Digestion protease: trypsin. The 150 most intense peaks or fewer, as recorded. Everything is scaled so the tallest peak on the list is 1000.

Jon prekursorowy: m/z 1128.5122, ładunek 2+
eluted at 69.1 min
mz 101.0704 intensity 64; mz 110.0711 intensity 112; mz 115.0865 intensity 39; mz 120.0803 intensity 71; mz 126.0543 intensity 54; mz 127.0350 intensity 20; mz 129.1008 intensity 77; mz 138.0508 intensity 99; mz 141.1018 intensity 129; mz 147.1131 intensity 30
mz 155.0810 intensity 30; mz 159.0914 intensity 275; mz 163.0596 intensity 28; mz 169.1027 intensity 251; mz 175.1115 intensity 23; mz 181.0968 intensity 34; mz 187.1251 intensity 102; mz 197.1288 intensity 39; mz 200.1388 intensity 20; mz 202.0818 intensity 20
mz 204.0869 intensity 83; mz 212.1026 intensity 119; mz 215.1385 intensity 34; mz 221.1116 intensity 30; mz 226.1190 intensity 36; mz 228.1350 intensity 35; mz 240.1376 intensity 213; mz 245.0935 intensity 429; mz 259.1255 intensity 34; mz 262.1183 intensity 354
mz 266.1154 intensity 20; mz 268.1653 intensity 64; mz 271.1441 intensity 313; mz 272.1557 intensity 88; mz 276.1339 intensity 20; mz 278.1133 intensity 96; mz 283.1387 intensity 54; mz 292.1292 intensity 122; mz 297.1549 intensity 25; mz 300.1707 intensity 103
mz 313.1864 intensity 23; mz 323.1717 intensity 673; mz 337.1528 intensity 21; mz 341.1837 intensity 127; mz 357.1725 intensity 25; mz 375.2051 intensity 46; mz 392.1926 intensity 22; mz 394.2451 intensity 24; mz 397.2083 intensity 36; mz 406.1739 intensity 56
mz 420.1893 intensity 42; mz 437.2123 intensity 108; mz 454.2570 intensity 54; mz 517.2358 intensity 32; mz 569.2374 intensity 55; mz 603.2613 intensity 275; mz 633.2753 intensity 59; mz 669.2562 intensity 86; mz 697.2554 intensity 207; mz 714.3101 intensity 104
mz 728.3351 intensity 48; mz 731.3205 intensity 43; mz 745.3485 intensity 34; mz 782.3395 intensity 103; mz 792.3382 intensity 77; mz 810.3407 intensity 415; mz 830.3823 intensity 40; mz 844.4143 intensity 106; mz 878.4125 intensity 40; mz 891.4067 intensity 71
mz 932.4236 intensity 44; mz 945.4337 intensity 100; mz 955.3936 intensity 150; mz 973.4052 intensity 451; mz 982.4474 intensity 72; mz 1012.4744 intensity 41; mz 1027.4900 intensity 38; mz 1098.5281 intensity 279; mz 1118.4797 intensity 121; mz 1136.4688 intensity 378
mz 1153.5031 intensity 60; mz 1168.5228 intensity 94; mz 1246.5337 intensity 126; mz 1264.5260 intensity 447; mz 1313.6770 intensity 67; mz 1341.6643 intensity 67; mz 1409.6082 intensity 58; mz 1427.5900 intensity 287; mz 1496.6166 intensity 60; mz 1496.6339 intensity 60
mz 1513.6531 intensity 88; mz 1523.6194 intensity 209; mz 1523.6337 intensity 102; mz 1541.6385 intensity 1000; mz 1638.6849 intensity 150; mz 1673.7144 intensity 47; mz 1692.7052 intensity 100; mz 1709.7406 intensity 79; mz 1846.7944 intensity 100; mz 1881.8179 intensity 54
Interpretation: EEDWHLYYQYNPAATIWG (0.90)
Mass error: +6.1 ppm
Explained intensity: 48%
Bonds covered: 11 of 17
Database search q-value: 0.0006
Stretches of unproven order: E1-H5, A14-T15, W17-G18
Fragment annotation: 262.1183 (y2), 375.2051 (y3), 697.2554 (b5), 810.3407 (b6), 973.4052 (b7), 1136.4688 (b8), 1264.5260 (b9), 1427.5900 (b10), 1541.6385 (b11), 1638.6849 (b12), 1709.7406 (b13), 1881.8179 (b15), 792.3382 (b6-H2O), 955.3936 (b7-H2O), 1523.6194 (b11-H2O), 1692.7052 (b13-NH3), 197.1288 (int TI-H2O), 212.1026 (int NP), 215.1385 (int TI), 278.1133 (int YN), 283.1387 (int NPA), 292.1292 (int YQ), 300.1707 (int IW), 341.1837 (int PAAT), 406.1739 (int QYN), 569.2374 (int YQYN), 101.0704 (imm. Q), 110.0711 (imm. H), 159.0914 (imm. W)